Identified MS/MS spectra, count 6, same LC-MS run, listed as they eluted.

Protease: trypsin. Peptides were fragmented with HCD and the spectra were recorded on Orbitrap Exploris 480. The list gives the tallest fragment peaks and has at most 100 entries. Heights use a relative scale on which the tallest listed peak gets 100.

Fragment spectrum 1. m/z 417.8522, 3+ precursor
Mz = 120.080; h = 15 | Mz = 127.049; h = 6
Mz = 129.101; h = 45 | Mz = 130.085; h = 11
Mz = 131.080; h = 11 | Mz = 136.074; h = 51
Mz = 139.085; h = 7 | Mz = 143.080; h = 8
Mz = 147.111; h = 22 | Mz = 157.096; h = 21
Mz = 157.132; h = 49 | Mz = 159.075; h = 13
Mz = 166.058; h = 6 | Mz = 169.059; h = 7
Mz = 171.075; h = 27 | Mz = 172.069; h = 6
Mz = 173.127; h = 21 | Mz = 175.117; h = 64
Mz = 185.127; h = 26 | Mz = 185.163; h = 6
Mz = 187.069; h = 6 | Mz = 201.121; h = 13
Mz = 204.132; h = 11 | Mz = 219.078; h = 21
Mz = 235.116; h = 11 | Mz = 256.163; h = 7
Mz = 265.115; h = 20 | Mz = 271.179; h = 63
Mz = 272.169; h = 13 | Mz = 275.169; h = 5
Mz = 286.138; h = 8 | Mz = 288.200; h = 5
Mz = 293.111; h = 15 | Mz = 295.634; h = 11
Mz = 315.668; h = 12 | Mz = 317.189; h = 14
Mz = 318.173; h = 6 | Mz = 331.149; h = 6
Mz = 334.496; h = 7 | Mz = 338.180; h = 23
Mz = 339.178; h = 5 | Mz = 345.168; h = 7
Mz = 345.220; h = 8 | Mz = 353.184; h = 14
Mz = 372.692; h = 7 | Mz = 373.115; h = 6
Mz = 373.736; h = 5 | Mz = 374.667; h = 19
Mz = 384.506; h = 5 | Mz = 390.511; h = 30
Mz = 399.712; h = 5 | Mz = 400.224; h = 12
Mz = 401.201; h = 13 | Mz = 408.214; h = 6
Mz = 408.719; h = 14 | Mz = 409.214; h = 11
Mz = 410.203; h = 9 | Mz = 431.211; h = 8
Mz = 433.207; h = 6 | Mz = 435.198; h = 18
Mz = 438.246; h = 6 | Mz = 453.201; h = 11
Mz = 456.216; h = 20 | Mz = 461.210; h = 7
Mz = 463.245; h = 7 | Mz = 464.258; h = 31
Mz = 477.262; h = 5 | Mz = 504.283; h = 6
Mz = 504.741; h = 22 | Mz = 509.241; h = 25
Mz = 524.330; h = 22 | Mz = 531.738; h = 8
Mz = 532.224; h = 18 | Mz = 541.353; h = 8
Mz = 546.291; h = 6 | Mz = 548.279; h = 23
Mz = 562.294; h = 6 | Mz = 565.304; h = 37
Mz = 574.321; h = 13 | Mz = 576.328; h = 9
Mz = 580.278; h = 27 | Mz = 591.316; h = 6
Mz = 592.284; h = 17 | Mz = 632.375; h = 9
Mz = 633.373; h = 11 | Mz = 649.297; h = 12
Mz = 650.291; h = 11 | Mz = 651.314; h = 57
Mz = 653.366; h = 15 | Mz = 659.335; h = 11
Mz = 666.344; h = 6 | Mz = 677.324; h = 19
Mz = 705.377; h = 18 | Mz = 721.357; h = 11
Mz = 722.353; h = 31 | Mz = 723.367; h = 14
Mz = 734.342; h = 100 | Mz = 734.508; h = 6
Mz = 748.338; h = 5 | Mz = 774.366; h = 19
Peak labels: y1 +R (175.117) | y2 +Y (338.180) | y3 +D (453.201) | y4(2+) +H (295.634) | y5(2+) +A (331.149) | y6 +S (748.338) | y6(2+) (374.667) | y7(2+) +I (431.211) | y8(2+) +M(ox) (504.741) | b2 +EG (187.069) | y3-18 (435.198) | b2-18 (169.059) | b4-18 (373.115) | a2 (159.075) | imm. Y (136.074)
Putative peptide: EGGM(ox)ISAHDYR - very high, 99%
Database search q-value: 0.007 | Order not shown by the fragments: E1-G2

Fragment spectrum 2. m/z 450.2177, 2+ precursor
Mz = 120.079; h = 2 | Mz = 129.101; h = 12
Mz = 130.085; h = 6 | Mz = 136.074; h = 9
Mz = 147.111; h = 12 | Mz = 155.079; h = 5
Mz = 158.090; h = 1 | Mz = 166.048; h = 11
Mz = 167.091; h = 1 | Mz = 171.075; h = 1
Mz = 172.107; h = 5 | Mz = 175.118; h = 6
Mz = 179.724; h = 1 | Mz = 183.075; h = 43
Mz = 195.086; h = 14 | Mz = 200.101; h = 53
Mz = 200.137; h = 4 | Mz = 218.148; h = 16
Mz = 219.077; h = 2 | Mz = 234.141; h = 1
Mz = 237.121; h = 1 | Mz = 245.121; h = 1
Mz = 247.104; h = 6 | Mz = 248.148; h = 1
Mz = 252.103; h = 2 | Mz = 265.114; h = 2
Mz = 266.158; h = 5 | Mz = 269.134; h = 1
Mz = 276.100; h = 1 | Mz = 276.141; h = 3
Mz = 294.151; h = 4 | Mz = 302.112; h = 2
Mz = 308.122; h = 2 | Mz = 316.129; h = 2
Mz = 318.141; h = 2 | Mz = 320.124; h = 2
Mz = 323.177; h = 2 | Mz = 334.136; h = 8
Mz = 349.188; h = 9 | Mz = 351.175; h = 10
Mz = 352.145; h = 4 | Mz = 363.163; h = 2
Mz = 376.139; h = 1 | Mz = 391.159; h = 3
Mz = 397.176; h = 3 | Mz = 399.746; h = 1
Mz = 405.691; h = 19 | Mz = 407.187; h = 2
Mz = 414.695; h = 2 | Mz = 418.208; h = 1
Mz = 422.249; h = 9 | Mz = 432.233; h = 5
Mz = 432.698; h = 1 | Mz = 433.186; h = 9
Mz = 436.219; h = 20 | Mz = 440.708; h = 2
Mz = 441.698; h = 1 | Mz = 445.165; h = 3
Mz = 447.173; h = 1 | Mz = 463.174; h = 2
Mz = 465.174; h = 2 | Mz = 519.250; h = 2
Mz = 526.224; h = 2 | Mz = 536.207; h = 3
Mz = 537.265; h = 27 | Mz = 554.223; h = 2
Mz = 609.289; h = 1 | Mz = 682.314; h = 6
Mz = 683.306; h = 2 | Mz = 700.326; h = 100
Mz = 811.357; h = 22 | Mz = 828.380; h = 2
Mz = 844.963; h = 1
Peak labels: y1 +K (147.111) | y2 +A (218.148) | y3 +M (349.188) | y4 +S (436.219) | y5 +T (537.265) | y5(2+) (269.134) | y6 +Y (700.326) | y7 +Q (828.380) | y7(2+) (414.695) | b2 +AQ (200.101) | b3 +Y (363.163) | y1-18 (129.101) | y1-17 (130.085) | y2-18 (200.137) | y4-18 (418.208) | y5-18 (519.250) | y6-18 (682.314) | y6-17 (683.306) | y7-17 (811.357) | y7-18(2+) (405.691) | b2-17 (183.075) | a2 (172.107) | precursor-17(2+) (441.698) | int. SM (219.077) | int. YT-28 (237.121) | int. YT-18 (247.104) | int. YT (265.114) | int. TSM-18 (302.112) | int. TSM (320.124) | int. YTS-18 (334.136) | int. YTS (352.145) | int. TSMA (391.159) | imm. Y (136.074)
Putative peptide: AQYTSMAK - very high, 99%
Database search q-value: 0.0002 | Order not shown by the fragments: none

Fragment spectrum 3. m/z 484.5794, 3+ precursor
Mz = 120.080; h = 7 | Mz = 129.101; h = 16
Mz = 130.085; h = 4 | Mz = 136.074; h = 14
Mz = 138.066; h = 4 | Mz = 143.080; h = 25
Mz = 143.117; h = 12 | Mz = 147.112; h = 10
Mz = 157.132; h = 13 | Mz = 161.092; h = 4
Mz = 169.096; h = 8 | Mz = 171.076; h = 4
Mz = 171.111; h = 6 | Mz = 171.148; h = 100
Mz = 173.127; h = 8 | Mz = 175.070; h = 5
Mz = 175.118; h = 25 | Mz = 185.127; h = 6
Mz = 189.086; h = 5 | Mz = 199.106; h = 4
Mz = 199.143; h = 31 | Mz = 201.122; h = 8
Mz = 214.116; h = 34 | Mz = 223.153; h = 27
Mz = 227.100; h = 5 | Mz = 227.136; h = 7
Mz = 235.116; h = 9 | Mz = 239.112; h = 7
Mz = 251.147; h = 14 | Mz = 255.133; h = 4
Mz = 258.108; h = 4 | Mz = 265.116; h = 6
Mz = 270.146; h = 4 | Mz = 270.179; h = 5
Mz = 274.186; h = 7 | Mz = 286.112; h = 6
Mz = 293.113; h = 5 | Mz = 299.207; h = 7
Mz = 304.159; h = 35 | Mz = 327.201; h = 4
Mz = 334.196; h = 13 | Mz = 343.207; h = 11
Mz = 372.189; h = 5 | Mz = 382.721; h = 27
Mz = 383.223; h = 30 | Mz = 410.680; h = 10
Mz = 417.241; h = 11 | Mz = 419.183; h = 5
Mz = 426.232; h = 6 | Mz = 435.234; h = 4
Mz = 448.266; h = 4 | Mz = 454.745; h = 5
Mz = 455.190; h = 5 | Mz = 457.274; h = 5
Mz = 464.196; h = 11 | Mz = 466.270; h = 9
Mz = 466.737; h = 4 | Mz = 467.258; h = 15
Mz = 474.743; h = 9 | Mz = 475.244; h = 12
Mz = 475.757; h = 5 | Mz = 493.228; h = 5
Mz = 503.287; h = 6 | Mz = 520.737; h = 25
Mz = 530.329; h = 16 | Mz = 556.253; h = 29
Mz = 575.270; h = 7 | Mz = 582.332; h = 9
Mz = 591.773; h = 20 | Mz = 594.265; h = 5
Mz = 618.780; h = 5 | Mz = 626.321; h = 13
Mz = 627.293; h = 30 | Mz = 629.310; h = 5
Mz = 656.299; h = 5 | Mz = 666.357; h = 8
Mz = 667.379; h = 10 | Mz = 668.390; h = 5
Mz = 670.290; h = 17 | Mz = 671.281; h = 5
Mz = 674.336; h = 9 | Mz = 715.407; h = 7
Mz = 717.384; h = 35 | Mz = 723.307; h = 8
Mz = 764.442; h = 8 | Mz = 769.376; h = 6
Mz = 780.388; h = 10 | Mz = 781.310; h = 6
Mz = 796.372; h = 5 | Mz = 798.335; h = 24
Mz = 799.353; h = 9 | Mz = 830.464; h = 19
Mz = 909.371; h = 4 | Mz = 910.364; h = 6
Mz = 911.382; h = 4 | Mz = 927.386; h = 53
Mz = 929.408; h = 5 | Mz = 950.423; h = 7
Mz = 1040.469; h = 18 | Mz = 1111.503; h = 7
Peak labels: y1 +R (175.118) | y2 +E (304.159) | y3 +D (419.183) | y5 +NH (670.290) | y7 +EQ (927.386) | y7(2+) (464.196) | y8 +I (1040.469) | y8(2+) (520.737) | y9 +A (1111.503) | y10(2+) +A (591.773) | y11(2+) +A (627.293) | b2 +VV (199.143) | b3 +A (270.179) | y6-17 (781.310) | y7-18 (909.371) | y7-17 (910.364) | y7-18(2+) (455.190) | y11-17(2+) (618.780) | a2 (171.148) | int. AAA (214.116) | int. AAAI (327.201)
Putative peptide: VVAAAIEQNHDER - very high, 99%
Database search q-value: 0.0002 | Order not shown by the fragments: E7-Q8, N9-H10

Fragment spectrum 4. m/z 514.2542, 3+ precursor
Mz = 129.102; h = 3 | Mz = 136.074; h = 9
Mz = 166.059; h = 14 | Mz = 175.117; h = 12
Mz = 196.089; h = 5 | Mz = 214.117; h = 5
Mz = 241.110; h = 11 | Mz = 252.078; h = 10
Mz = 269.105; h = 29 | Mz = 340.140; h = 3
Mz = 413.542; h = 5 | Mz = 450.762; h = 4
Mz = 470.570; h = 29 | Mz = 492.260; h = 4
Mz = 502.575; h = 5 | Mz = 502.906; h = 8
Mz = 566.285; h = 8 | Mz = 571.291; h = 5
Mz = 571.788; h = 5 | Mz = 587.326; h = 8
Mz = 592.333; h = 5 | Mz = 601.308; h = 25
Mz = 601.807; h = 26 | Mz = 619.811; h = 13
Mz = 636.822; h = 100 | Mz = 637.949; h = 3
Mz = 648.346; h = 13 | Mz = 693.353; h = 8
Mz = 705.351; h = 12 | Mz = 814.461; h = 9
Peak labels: y1 +R (175.117) | y6 (648.346) | y10(2+) (601.308) | y11(2+) +A (636.822) | y12(2+) +H (705.351) | y12(3+) (470.570) | b2 +MH (269.105) | b3 +A (340.140) | a2 (241.110) | int. GGV (214.117) | imm. Y (136.074) | y10(2+) M+1 (601.807)
Putative peptide: MHAAYYRPGGVYR - high, 90%
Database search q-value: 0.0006 | Order not shown by the fragments: A4-R7, P8-Y12

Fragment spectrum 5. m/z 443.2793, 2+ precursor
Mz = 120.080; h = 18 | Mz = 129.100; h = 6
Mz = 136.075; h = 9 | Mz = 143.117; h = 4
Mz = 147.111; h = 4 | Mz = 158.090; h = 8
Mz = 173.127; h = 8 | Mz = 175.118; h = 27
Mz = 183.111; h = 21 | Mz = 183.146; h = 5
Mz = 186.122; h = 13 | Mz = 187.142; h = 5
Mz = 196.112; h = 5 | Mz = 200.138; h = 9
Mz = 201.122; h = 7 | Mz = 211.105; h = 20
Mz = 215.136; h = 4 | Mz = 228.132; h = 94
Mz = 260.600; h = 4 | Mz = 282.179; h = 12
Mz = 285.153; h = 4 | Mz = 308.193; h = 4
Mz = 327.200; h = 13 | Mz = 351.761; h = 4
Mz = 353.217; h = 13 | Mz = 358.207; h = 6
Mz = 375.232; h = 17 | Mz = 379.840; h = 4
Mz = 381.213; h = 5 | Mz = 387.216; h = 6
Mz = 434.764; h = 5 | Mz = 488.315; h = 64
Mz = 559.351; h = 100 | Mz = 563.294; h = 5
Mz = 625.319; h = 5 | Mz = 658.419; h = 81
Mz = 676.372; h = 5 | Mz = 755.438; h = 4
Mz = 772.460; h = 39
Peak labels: y1 +R (175.118) | y3 +SL (375.232) | y4 +L (488.315) | y5 +A (559.351) | y6 +V (658.419) | y7 +N (772.460) | b2 +LN (228.132) | b3 +V (327.200) | y1-17 (158.090) | y3-17 (358.207) | y7-17 (755.438) | b2-17 (211.105) | b4-17 (381.213) | a2 (200.138) | precursor-17(2+) (434.764) | int. LS-28 (173.127) | int. LS-18 (183.111) | int. LS (201.122) | int. NVA (285.153)
Putative peptide: LNVALSLR - very high, 99%
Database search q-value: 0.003 | Order not shown by the fragments: S6-L7

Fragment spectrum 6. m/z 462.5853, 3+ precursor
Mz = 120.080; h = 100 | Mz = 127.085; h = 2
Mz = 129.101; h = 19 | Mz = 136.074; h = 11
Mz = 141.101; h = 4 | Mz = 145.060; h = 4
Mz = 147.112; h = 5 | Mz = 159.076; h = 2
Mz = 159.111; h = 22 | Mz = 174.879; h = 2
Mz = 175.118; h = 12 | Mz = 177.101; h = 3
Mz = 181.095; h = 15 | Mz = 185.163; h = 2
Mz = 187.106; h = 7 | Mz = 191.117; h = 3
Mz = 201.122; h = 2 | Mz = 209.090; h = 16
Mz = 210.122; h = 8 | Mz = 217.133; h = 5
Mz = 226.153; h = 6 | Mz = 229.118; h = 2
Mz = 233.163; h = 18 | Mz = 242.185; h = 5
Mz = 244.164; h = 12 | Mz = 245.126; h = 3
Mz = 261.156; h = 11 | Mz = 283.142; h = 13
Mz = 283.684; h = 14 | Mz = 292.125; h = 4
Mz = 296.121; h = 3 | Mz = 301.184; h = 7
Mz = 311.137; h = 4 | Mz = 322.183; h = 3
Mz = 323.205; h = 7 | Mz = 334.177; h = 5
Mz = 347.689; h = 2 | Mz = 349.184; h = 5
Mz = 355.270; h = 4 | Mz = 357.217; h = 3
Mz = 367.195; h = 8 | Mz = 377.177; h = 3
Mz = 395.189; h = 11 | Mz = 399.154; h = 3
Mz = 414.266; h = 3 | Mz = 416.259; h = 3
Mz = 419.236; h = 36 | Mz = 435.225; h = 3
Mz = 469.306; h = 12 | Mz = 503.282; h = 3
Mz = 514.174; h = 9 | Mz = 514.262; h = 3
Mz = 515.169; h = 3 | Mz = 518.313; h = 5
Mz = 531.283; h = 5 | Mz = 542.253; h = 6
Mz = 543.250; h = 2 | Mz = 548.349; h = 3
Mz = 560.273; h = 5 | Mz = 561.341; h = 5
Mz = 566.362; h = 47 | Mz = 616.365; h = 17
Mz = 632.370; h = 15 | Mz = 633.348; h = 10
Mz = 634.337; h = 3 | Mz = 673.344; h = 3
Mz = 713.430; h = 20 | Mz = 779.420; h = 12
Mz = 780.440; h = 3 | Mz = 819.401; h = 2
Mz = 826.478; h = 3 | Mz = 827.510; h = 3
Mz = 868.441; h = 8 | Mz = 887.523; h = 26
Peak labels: y1 +R (175.118) | y2 +F (322.183) | y3 +P (419.236) | y3(2+) (210.122) | y4 +V (518.313) | y5 +D (633.348) | y7 +GE (819.401) | b2 +LK (242.185) | b3 +I (355.270) | b8 (868.441) | int. PDGED (514.174) | imm. F (120.080)
Putative peptide: LKIPDGEDVPFR - very high, 99%
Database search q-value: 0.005 | Order not shown by the fragments: L1-K2, P4-D5, G6-E7